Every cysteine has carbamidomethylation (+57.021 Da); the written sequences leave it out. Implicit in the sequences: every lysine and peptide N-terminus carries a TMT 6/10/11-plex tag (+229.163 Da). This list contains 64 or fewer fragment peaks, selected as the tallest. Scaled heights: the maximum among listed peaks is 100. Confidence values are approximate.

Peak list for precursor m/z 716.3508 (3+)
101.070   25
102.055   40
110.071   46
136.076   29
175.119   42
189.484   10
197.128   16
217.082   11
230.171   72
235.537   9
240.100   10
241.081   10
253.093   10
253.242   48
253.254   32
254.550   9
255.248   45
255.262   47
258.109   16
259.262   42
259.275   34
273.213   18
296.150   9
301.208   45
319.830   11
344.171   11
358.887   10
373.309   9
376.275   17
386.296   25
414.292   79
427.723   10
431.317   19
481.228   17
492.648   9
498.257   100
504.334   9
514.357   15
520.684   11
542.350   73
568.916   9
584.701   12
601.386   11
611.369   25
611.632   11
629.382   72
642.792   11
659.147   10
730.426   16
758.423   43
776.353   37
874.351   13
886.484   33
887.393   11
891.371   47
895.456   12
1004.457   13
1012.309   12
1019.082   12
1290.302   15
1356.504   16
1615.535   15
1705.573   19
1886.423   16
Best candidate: AIQSEQEQIDYDHWR
How sure: 0.99
Calculated mass: 2146.0282 Da
Intensity explained: 62%
Bonds covered: 11 of 14
Order not shown by the fragments: E7-Q8, Y11-D12, H13-W14
Fragment annotation: 498.257 = y3, 414.292 = b2, 542.350 = b3, 629.382 = b4, 230.171 = intact tag, 891.371 = y6, 110.071 = H immonium, 301.208 = b1, 758.423 = b5, 175.119 = y1, 102.055 = E immonium, 776.353 = y5, 886.484 = b6, 136.076 = Y immonium, 101.070 = Q immonium, 386.296 = a2, 611.369 = b4-H2O, 273.213 = a1, 481.228 = y3-NH3, 730.426 = a5, 258.109 = internal EQ, 514.357 = a3, 1004.457 = y7, 874.351 = y6-NH3, 344.171 = y2-NH3, 601.386 = a4, 217.082 = internal SE, 240.100 = internal EQ-H2O, 253.093 = internal DH

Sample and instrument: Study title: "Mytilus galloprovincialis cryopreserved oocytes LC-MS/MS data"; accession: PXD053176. Biological source: Mytilus galloprovincialis. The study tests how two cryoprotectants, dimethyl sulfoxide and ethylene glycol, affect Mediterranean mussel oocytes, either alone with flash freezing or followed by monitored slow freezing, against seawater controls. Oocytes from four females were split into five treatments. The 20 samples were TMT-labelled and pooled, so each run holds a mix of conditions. Sample conditions: material: oocytes; multiplexed conditions: seawater control, DMSO 1.5 M, ethylene glycol 1.5 M, each cryoprotectant with flash freezing or monitored slow freezing; fraction: 2. Digestion was done with trypsin. Mass spectrometer: LTQ Orbitrap Elite.